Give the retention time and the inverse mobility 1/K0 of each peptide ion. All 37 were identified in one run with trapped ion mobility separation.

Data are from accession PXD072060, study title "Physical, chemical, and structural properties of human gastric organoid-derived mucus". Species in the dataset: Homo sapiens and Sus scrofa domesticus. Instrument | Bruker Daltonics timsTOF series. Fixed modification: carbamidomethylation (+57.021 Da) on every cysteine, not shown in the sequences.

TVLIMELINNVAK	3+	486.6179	69.4	0.770
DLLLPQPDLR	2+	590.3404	42.3	0.868
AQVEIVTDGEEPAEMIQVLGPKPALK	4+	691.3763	58.5	0.920
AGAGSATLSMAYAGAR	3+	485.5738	28.6	0.750
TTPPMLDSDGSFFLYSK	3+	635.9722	52.4	0.871
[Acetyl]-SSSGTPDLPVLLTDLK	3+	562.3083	60.6	0.847
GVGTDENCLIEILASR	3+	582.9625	55.7	0.812
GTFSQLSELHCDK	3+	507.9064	28.7	0.765
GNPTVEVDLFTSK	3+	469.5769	39.8	0.734
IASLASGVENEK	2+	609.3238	21.2	0.866
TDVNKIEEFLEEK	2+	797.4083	46.1	1.018
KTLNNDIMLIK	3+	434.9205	33.0	0.700
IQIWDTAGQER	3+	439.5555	30.9	0.734
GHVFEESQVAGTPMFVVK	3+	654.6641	43.1	0.794
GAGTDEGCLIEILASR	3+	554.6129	52.0	0.795
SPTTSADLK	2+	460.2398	8.6	0.764
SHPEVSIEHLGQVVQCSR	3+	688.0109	36.8	0.859
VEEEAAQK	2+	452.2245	2.2	0.767
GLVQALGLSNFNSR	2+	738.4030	48.4	0.968
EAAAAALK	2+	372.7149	7.3	0.707
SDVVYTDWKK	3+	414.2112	22.4	0.696
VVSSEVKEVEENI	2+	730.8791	35.9	0.935
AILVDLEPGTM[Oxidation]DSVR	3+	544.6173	39.6	0.828
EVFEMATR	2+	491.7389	22.8	0.790
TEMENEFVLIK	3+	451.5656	41.8	0.715
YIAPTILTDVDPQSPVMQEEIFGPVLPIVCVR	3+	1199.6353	78.9	1.082
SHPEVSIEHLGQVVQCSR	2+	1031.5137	36.9	1.191
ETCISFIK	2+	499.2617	29.4	0.811
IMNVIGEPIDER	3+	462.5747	35.3	0.738
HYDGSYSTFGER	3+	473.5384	19.1	0.747
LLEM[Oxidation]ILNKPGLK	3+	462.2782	37.4	0.742
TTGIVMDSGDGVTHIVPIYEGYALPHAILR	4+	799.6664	60.5	1.011
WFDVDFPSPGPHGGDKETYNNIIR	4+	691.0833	55.6	0.897
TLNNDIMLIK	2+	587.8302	38.3	0.866
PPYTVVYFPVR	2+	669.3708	45.3	0.927
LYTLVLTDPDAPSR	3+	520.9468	41.5	0.809
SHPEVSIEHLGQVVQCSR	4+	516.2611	36.9	0.765